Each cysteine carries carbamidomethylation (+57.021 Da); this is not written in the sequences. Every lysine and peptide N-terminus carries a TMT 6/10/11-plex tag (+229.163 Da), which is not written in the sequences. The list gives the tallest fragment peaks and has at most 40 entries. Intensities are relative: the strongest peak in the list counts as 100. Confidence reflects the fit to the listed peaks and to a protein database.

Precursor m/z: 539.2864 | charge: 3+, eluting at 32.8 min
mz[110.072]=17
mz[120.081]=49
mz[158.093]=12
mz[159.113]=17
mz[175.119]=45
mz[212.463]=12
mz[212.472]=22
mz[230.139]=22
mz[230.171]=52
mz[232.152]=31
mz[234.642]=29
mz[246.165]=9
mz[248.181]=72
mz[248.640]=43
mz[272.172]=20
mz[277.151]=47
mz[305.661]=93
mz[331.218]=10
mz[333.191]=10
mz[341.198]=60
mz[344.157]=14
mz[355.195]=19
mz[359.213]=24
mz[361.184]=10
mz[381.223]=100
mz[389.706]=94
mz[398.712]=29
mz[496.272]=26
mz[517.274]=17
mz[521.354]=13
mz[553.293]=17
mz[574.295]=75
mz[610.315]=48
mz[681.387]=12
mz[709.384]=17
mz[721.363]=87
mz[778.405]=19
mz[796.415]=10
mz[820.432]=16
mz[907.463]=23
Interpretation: EHGGVSVFGGVGER [99%]
Elemental formula: C67[13C]4H111N20[15N]O22 | Monoisotopic mass: 1614.8317 Da | Mass error: +3.5 ppm | Explained intensity: 69% | Bond coverage: 11 of 13 | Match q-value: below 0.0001 | Source protein: ATP synthase subunit beta (atpD, Q31KS4) | Protein positions: 182-195 | Species: Synechococcus elongatus | Order not fixed by the main ion series: G10-V11, G12-E13
Fragment annotation: y1 at 175.119, y3 at 361.184, y5 at 517.274, y6 at 574.295, y7 at 721.363, y8 at 820.432, y9 at 907.463, b1 at 359.213, b2 at 496.272, b2(2+) at 248.640, b3 at 553.293, b3(2+) at 277.151, b4 at 610.315, b4(2+) at 305.661, b5 at 709.384, b5(2+) at 355.195, b6 at 796.415, b6(2+) at 398.712, y1-NH3 at 158.093, y3-NH3 at 344.157, b6-H2O at 778.405, b6-H2O(2+) at 389.706, a1 at 331.218, a5 at 681.387, Imm-H at 110.072, Imm-F at 120.081, whole tag at 230.171

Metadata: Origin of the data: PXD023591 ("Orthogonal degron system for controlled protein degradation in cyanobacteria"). The sample was taken from Synechococcus elongatus PCC 7942 = FACHB-805. Acetone precipitation, TFE-assisted reduction/alkylation, trypsin/LysC digestion, C18 StageTip cleanup, TMT labelling and pooling; nanoLC C18 125-min gradient on Q Exactive HF-X, top-15 HCD DDA. Recorded for this sample: strain: PCC 7942; method: TMT labelling, nanoLC-MS/MS Q Exactive HF-X, HCD DDA; mixed conditions: uninduced, 2 h induced, 4 h induced degron system (3 replicates each). Enzyme used for proteolysis: trypsin.